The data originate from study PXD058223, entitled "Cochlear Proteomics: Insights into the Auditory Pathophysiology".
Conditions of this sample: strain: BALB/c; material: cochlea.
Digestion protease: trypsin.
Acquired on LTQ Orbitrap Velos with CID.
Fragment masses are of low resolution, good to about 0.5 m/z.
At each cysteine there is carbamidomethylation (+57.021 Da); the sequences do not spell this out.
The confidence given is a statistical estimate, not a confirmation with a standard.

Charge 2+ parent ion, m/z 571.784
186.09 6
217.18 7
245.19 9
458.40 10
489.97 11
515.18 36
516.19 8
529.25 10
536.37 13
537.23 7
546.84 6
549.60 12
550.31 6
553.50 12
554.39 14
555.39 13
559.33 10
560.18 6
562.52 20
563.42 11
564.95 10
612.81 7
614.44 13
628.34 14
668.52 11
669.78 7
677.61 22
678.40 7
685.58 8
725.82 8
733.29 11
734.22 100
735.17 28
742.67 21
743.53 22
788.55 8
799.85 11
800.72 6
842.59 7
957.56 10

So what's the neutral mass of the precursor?
That works out to 1141.553 Da: (m/z − 1.00728) × 2.

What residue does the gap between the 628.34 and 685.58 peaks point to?
Taking the difference yields 57.24, in agreement with glycine (G), residue mass 57.02.

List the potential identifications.
NADVEVGPWR - confident, 99%

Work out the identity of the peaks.
515.18 [y9^2 or y4]; 743.53 [y6]; 628.34 [b6]; 614.44 [y5]; 529.25 [b5]; 458.40 [y3]; 957.56 [y8]; 685.58 [b7]; 842.59 [y7]; 186.09 [b2]

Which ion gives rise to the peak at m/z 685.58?
m/z 685.58, ion b7, the first 7 residues (NADVEVG), charge 1+.

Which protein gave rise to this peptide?
Alpha-tectorin (Tecta, O08523), residues 966 to 975.

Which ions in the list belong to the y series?
y3, y5, y6, y7 and y8.

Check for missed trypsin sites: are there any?
Zero.